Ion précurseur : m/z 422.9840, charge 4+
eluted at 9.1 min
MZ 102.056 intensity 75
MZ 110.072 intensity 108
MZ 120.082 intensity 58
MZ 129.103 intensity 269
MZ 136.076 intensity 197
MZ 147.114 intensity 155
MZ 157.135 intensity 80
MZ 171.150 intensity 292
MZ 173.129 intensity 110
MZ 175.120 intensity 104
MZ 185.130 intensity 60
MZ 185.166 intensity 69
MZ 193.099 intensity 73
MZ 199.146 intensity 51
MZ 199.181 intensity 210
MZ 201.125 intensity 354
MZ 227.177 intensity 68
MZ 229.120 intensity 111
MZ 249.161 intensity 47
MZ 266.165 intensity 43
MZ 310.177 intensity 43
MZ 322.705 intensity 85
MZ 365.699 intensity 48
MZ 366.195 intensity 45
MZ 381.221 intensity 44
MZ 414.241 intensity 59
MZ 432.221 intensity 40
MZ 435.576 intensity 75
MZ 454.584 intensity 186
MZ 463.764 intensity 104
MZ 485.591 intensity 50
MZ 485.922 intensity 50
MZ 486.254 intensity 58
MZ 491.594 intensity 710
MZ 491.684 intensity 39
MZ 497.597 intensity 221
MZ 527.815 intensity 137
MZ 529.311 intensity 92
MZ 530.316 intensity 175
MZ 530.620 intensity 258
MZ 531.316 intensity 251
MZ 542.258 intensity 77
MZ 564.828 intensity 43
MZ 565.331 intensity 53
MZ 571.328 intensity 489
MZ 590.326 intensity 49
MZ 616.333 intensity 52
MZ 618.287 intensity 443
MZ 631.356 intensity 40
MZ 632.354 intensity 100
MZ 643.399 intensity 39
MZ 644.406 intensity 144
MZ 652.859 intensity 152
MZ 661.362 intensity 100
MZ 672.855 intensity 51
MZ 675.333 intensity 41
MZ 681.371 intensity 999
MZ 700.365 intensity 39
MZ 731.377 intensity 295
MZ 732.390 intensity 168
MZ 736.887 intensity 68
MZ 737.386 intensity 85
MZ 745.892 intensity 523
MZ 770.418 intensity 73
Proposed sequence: VVEGYSKRPQLQER (near certain)
Elemental formula: C73H121N23O23; Monoisotopic mass: 1687.9006 Da; Precursor mass error: +3.7 ppm; Explained intensity: 50%; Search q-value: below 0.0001; Protein's organism: Acididesulfobacillus acetoxydans; Order not fixed by the main ion series: P9-L11, Q12-E13
Fragment ions: y1 +R 175.120; y3 +QE 432.221; y6 +PQL 770.418; y7++ +R 463.764; y8++ +K 527.815; y9++ +S 571.328; y9+++ 381.221; y10++ +Y 652.859; y10+++ 435.576; y11++ +G 681.371; y11+++ 454.584; y12++ +E 745.892; y12+++ 497.597; y13+++ +V 530.620; b2 +VV 199.146; y11-NH3++ 672.855; y12-H2O++ 736.887; y12-NH3++ 737.386; b3-H2O 310.177; a2 171.150; internal VE-CO 201.125; internal VE 229.120; imm(E) 102.056; imm(Y) 136.076

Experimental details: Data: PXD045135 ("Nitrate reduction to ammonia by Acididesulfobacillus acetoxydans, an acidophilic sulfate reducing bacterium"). The biological source of the sample is Acididesulfobacillus acetoxydans. The sample: strain: DSM 29876; material: cells; medium: anoxic basal medium with glycerol and yeast extract; time: mid-exponential phase; treatment: nitrate as electron acceptor (20 mM nitrate). Digestion: trypsin. Setup: Orbitrap Exploris 480, HCD.